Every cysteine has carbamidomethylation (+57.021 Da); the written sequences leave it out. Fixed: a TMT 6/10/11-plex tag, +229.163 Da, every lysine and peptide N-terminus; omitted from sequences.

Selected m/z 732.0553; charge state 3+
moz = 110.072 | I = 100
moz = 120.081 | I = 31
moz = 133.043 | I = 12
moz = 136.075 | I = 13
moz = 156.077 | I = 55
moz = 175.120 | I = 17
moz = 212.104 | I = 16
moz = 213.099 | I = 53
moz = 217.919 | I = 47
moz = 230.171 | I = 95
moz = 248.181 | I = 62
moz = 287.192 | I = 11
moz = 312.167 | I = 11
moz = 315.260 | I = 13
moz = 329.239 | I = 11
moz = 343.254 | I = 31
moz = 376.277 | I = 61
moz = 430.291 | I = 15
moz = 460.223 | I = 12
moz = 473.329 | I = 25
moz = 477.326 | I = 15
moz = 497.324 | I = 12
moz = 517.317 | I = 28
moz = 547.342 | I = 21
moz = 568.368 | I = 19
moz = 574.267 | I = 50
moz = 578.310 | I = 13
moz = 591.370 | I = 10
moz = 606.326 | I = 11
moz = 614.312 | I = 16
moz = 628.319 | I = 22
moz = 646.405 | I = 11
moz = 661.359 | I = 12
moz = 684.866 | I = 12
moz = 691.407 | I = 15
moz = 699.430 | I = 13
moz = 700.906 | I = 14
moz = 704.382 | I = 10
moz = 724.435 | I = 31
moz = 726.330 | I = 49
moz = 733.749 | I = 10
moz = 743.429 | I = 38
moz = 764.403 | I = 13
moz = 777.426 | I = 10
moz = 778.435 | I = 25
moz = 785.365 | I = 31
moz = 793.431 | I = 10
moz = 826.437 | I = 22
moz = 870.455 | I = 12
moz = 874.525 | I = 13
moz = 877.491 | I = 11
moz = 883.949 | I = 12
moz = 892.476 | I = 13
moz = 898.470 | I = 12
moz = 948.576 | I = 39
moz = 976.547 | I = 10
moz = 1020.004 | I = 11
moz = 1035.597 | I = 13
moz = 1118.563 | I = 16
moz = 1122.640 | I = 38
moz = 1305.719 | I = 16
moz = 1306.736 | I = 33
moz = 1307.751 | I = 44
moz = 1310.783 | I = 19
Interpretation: FSNISPENHISLTNVVGH
Confidence: confident
Mods: only the fixed ones
Matched intensity: 32%
Cleavages seen: 10 of 17
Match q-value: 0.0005
Source protein: Interferon-inducible double-stranded RNA-dependent protein kinase activator A (Prkra, Q4V8C7)
Taxon: Rattus norvegicus
Order not fixed by the main ion series: F1-N3, P6-N8, S11-N14
Peak identities: 110.072: H immonium, 230.171: tag ion, 156.077: y1, 213.099: y2, 120.081: F immonium, 778.435: b5, 826.437: y8, 628.319: b9^2, 1118.563: b8, 691.407: b4, 578.310: b3, 892.476: b14^2, 883.949: b14-17^2, 684.866: b10^2, 312.167: y3

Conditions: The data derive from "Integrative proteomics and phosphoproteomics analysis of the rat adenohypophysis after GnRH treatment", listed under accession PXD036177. Sample species: Rattus norvegicus. The sample: material: adenohypophysis; multiplexed conditions: negative control and GnRH (gonadorelin) treated. Enzymatic digestion was performed using trypsin. Mass spectrometer: Q Exactive HF. Fragmentation method: HCD.